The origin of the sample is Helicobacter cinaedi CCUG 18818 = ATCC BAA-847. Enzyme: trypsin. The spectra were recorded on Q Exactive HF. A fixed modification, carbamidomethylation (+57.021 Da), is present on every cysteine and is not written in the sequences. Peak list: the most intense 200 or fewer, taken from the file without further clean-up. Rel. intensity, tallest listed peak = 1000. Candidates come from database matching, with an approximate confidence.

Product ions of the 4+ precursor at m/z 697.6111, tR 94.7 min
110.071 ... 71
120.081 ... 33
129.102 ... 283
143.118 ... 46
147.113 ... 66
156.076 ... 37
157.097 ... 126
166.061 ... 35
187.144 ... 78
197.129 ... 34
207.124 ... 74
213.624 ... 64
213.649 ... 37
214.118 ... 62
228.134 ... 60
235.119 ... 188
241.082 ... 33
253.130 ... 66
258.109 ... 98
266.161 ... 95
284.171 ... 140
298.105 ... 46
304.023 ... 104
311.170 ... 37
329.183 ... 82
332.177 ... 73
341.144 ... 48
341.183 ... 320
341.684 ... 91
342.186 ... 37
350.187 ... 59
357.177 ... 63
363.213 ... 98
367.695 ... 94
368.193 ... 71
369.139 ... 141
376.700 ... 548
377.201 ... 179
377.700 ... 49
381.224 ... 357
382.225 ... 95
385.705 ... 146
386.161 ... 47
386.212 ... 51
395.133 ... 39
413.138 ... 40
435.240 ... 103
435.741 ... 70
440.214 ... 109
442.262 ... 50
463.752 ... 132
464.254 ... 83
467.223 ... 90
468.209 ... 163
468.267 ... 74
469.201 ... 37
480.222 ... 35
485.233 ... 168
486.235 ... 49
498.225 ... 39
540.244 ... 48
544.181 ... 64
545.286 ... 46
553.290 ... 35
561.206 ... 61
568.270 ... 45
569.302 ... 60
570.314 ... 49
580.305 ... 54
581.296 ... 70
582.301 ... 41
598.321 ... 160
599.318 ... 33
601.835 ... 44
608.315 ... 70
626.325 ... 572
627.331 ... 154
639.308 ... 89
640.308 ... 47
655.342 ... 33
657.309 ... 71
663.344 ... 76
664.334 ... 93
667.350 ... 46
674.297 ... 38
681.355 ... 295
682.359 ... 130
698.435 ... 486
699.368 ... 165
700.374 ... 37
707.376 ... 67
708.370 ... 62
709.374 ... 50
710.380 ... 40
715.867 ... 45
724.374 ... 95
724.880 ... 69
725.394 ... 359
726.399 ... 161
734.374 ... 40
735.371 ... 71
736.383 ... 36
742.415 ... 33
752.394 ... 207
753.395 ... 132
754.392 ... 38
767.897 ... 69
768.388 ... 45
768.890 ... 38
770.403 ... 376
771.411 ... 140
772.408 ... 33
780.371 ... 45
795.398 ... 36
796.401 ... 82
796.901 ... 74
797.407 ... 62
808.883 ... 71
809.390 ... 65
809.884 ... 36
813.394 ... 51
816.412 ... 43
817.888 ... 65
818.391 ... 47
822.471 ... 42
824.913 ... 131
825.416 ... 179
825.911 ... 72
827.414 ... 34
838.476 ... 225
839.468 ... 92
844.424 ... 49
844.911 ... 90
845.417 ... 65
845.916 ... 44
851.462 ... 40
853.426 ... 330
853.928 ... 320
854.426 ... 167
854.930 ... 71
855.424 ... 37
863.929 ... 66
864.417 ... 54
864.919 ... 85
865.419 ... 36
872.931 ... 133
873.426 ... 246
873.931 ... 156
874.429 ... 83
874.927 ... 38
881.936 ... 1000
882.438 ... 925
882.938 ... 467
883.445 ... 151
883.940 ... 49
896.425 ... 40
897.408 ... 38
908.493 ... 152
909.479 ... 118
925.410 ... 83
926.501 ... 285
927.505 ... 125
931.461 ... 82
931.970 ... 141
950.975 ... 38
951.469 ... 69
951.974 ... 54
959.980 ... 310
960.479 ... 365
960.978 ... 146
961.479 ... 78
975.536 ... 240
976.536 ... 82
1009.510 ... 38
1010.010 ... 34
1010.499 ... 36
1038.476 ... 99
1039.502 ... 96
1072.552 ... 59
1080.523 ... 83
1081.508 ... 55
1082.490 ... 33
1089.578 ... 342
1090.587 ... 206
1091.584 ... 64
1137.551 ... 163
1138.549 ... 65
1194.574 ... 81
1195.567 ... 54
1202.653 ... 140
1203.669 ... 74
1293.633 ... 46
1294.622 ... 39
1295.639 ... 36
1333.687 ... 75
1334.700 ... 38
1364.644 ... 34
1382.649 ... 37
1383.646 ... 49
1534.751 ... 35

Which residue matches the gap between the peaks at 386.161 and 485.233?
The interval measures 99.072 and matches valine (V), residue mass 99.068.

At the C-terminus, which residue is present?
Lysine, symbol K.

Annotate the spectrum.
147.113 is y1 +K, 284.171 is y2 +H, 381.224 is y3 +P, 569.302 is y5 +TS, 626.325 is y6 +G, 725.394 is y7 +V, 838.476 is y8 +L, 975.536 is y9 +H, 1089.578 is y10 +N, 545.286 is y10^2, 1202.653 is y11 +I, 601.835 is y11^2, 1333.687 is y12 +M, 667.350 is y12^2, 724.374 is y13^2 +N, 767.897 is y14^2 +S, 796.401 is y15^2 +G, 824.913 is y16^2 +G, 853.426 is y17^2 +G, 881.936 is y18^2 +G, 931.461 is y19^2 +V, 959.980 is y20^2 +G, 1009.510 is y21^2 +V, 258.109 is b2 +QE, 386.161 is b4 +GA, 485.233 is b5 +V, 598.321 is b6 +I, 699.368 is b7 +T, 770.403 is b8 +A, 926.501 is b10 +VG, 129.102 is y1-18, 266.161 is y2-18, 363.213 is y3-18, 608.315 is y6-18, 707.376 is y7-18, 708.370 is y7-17, 1072.552 is y10-17, 715.867 is y13-17^2, 816.412 is y16-17^2, 844.424 is y17-18^2, 844.911 is y17-17^2, 872.931 is y18-18^2, 873.426 is y18-17^2, 950.975 is y20-18^2, 951.469 is y20-17^2, 241.082 is b2-17, 298.105 is b3-17, 369.139 is b4-17, 467.223 is b5-18, 468.209 is b5-17, 580.305 is b6-18, 581.296 is b6-17, 681.355 is b7-18, 752.394 is b8-18, 851.462 is b9-18, 908.493 is b10-18, 909.479 is b10-17, 157.097 is internal VG, 207.124 is internal PH-28, 214.118 is internal GVG, 228.134 is internal IN, 235.119 is internal PH, 329.183 is internal TAVG, 357.177 is internal EGAV, 110.071 is imm H, 382.225 is y3+i, 486.235 is b5+i, 582.301 is b6-17+i, 627.331 is y6+i, 682.359 is b7-18+i, 700.374 is b7+i, 709.374 is y7-17+i, 710.380 is y7-17+2i, 724.880 is y13^2+i, 726.399 is y7+i, 753.395 is b8-18+i, 754.392 is b8-18+2i, 771.411 is b8+i, 772.408 is b8+2i, 796.901 is y15^2+i, 797.407 is y15^2+2i, 825.416 is y16^2+i, 825.911 is y16^2+2i, 845.417 is y17-17^2+i, 845.916 is y17-17^2+2i, 853.928 is y17^2+i, 854.426 is y17^2+2i, 854.930 is y17^2+3i, 873.931 is y18-17^2+i, 874.429 is y18-17^2+2i, 874.927 is y18-17^2+3i, 882.438 is y18^2+i, 882.938 is y18^2+2i, 883.445 is y18^2+3i, 927.505 is b10+i, 931.970 is y19^2+i, 951.974 is y20-17^2+i, 960.479 is y20^2+i, 960.978 is y20^2+2i, 961.479 is y20^2+3i, 976.536 is y9+i, 1010.010 is y21^2+i, 1090.587 is y10+i, 1091.584 is y10+2i, 1334.700 is y12+i

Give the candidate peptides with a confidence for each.
- QEGAVITAVGVGGGGSNMINHLVGTSPHK, confident

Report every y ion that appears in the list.
y1, y2, y3, y5, y6, y7, y8, y9, y10, y11, y12, y13, y14, y15, y16, y17, y18, y19, y20 and y21.